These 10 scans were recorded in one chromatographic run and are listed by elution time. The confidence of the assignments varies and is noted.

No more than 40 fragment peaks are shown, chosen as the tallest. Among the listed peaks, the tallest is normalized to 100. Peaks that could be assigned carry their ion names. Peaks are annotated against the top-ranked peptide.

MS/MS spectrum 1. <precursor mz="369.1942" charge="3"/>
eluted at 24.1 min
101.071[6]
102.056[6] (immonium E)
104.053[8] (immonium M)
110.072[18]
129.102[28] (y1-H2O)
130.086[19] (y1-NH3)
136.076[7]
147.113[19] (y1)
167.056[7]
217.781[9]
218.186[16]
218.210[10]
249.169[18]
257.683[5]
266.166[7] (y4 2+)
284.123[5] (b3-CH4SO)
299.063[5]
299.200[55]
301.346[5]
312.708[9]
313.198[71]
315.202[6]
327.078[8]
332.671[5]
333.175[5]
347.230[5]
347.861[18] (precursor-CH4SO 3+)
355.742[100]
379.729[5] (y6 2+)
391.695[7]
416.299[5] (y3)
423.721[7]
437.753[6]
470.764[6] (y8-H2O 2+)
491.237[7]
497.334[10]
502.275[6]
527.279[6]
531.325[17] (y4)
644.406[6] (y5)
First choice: M[Oxidation]EANIDRIK (99%)
Molecular formula: C45H80N14O16S | Backbone bonds with an ion: 5 of 8 | From protein: Guanine nucleotide-binding protein G(I)/G(S)/G(O) subunit gamma-2 (Gng2, P63213) | Location: 21-29

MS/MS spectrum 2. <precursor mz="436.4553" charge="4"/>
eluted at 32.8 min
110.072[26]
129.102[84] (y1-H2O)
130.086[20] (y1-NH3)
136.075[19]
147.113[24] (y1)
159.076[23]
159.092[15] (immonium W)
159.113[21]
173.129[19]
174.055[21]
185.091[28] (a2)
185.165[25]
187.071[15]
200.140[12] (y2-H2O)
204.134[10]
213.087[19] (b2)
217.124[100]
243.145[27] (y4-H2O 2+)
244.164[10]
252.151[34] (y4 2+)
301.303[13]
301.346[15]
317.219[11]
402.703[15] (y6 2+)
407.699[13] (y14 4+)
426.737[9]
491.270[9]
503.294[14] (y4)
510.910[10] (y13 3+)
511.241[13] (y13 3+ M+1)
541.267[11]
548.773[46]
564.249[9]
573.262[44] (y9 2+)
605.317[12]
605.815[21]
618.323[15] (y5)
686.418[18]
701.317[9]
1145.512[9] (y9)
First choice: DPDAAKPEDWDERAK (90%)
Molecular formula: C74H111N21O28 | Backbone bonds with an ion: 7 of 14 | From protein: Calreticulin (Calr, P14211) | Location: 210-224

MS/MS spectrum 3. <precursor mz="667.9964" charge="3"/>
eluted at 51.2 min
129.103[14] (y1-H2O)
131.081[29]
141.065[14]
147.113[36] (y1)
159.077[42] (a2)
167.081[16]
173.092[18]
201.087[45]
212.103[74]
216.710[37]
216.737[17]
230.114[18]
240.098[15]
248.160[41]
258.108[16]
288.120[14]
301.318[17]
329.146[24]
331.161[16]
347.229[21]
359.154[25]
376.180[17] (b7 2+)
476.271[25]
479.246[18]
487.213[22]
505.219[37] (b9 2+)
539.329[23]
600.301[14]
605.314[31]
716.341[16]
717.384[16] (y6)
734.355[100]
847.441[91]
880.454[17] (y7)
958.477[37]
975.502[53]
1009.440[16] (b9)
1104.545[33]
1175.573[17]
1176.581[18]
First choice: DARHAAEEEIYTNLNQK (90%)
Molecular formula: C84H132N26O31 | Backbone bonds with an ion: 5 of 16 | From protein: Exocyst complex component 6B (Exoc6b, A6H5Z3) | Location: 600-616
Probably mixed in: ASAEQIEEEVTK (2+), giving 230.114 (b3), 248.160 (y2), 347.229 (y3), 359.154 (b4), 476.271 (y4), 487.213 (b5), 600.301 (b6), 605.314 (y5), 734.355 (y6), 847.441 (y7), 975.502 (y8), 1104.545 (y9), 1175.573 (y10)

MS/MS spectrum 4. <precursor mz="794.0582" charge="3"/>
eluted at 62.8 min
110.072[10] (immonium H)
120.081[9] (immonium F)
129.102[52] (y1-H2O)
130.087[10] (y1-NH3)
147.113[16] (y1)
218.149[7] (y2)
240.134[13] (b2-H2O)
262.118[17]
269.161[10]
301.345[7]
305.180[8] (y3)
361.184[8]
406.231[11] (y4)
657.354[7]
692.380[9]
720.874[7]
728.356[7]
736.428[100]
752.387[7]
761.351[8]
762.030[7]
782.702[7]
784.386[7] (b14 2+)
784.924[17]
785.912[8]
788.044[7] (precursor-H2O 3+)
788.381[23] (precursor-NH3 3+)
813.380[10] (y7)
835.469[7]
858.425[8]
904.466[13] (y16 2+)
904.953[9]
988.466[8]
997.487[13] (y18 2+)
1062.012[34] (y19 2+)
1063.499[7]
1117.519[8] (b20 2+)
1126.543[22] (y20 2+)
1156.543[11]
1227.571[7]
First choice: KEEGEAFAREHGLIFMETSAK (90%)
Molecular formula: C104H162N28O34S | Backbone bonds with an ion: 9 of 20 | From protein: Ras-related protein Rab-2A (Rab2a, P53994) | Location: 131-151

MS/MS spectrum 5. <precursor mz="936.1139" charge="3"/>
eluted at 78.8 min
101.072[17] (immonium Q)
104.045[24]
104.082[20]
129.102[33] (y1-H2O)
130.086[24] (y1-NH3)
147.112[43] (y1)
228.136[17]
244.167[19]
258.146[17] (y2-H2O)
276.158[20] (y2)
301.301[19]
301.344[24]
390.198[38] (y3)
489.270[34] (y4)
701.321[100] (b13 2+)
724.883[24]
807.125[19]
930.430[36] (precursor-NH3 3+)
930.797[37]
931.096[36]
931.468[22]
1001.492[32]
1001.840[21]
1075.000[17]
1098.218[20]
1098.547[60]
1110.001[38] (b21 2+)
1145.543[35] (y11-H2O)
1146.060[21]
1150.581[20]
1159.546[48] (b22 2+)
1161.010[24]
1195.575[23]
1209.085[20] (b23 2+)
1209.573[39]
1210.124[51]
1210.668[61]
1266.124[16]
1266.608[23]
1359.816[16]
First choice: [Acetyl]-AGRTMQAARCPTDELSLSNCAVVNEK (60%)

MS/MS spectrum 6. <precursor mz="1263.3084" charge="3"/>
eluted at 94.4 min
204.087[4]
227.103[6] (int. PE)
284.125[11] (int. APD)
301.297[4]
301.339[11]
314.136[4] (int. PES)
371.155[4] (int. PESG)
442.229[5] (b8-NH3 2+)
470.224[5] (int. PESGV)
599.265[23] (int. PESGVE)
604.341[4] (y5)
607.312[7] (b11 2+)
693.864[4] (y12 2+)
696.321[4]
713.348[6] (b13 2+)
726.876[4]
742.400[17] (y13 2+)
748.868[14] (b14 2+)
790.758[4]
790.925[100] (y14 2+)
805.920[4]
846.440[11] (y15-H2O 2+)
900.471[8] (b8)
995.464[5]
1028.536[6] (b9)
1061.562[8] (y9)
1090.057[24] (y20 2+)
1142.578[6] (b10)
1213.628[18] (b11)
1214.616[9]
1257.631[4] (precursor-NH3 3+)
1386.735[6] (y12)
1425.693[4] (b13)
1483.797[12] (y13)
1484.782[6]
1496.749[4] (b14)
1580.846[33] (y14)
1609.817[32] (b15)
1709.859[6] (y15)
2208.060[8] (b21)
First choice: LSEATRELQNAPDAIPESGVEPPPLDTAWVEATRK (90%)
Molecular formula: C165H263N45O57 | Backbone bonds with an ion: 13 of 34 | From protein: COP9 signalosome complex subunit 1 (Gps1, Q99LD4) | Location: 82-116

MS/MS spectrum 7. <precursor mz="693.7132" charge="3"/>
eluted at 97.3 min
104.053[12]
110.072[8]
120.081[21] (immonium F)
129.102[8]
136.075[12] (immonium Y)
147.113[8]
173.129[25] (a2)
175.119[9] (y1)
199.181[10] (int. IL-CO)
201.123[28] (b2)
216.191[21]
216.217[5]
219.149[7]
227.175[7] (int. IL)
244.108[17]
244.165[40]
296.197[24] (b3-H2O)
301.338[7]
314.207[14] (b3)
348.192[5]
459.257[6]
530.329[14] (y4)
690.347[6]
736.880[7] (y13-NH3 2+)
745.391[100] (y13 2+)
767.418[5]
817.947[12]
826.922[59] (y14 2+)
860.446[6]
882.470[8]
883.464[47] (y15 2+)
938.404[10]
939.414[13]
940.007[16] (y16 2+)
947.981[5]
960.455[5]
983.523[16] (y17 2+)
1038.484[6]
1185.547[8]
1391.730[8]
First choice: LSILYPATTGRNFDEILR (90%)
Molecular formula: C94H151N25O28 | Backbone bonds with an ion: 7 of 17 | From protein: Peroxiredoxin-6 (Prdx6, O08709) | Location: 145-162

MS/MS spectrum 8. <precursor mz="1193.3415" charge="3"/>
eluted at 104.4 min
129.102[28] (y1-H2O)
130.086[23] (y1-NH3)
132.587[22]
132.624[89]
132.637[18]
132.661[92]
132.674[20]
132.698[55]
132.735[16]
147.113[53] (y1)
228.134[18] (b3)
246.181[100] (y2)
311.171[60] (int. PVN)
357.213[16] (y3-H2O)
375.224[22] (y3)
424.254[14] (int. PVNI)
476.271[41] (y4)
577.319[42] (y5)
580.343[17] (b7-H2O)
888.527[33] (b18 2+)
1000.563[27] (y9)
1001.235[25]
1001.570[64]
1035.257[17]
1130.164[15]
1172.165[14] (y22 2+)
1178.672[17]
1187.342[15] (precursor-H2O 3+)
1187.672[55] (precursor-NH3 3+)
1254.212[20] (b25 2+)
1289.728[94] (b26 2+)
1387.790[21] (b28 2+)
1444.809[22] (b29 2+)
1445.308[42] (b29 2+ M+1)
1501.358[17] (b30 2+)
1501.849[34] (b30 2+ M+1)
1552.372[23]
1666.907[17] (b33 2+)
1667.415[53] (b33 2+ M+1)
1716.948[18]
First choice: IGGIGTVPVGRVETGILRPGMVVTFAPVNITTEVK (90%)
Molecular formula: C161H273N43O46S | Backbone bonds with an ion: 12 of 34 | From protein: Elongation factor 1-alpha 2 (Eef1a2, P62631) | Location: 256-290

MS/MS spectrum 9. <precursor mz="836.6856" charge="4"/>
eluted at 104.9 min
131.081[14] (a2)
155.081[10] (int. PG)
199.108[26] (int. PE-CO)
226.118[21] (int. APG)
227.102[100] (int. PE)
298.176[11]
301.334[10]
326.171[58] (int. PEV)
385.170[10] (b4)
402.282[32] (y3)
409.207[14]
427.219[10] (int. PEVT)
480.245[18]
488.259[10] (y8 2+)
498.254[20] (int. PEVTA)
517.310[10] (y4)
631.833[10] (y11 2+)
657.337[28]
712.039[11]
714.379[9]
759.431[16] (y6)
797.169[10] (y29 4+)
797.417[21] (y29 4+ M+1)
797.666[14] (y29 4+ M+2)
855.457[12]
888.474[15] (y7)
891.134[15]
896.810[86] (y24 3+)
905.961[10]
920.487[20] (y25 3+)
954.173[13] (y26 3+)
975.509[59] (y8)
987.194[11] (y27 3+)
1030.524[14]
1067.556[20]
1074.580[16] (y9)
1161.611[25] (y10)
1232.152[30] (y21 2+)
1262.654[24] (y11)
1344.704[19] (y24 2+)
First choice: SAPEVTAPGAPAYRVLMEQLTSVSEELDVRK (90%)
Molecular formula: C145H239N39O49S | Backbone bonds with an ion: 14 of 30 | From protein: Unconventional myosin-Va (Myo5a, Q99104) | Location: 1233-1263

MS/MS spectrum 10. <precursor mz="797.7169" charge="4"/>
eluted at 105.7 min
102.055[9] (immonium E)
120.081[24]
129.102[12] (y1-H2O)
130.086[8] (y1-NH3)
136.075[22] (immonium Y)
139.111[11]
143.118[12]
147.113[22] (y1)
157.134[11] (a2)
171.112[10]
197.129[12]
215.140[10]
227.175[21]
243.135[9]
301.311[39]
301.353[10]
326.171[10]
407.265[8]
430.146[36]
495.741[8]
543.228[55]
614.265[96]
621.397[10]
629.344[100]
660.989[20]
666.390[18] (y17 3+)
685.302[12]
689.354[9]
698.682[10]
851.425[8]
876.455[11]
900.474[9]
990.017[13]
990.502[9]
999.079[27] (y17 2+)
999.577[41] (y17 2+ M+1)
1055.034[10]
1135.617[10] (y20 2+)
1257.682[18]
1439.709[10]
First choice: LAPPLVTLLSGEPEVQYVALRNINLIVQK (60%)

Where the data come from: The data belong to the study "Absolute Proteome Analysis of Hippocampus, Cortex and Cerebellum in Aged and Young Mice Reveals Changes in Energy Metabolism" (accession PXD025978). Organism: Mus musculus. Recorded for this sample: strain: C57BL/10J; extract: SDS lysate, MED FASP LysC and trypsin digest. The peptides come from proteins digested with trypsin. Setup: Q Exactive HF, HCD.